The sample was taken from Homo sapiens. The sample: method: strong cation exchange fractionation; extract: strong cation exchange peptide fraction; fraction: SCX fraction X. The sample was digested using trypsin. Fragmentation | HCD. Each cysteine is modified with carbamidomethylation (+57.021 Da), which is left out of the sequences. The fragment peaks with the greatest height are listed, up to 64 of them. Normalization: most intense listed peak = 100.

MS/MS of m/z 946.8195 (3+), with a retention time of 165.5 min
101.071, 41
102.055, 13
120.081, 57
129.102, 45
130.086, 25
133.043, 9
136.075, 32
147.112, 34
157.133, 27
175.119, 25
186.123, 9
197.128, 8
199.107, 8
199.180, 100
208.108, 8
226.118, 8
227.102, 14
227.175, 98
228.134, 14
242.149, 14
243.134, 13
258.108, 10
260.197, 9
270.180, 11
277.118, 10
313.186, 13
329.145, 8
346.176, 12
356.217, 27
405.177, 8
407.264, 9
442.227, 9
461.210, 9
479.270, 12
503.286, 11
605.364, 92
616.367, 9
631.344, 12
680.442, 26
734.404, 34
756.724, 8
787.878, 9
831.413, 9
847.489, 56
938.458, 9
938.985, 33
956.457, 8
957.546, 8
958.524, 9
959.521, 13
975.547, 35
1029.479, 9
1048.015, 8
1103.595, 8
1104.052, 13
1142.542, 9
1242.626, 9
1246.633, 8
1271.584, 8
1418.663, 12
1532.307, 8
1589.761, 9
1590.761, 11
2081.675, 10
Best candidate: LLEFQLALKDCEECIQLEPTFIK picked at isotope +1 (confidence 90%)
Theoretical neutral mass: 2836.4391 Da | Source protein: Stress-induced-phosphoprotein 1 (STIP1, P31948) | Species: Homo sapiens
Matched peaks: y1 147.11; y2 260.20; y3 407.26; y5 605.36; y6 734.40; y7 847.49; y8 975.55; y18²⁺ 1104.05; b2 227.18; b3 356.22; b4 503.29; b5 631.34; y1-H2O 129.10; y1-NH3 130.09; y8-H2O 957.55; y8-NH3 958.52; y8-H2O²⁺ 479.27; a2 199.18; PT internal 199.11; EP internal 227.10; QL internal 242.15; LE internal 243.13; EF internal 277.12; QLA internal 313.19; PTF internal 346.18; EFQ internal 405.18; Q immonium 101.07; E immonium 102.06; F immonium 120.08; C(cam) immonium 133.04; y8-NH3 13C 959.52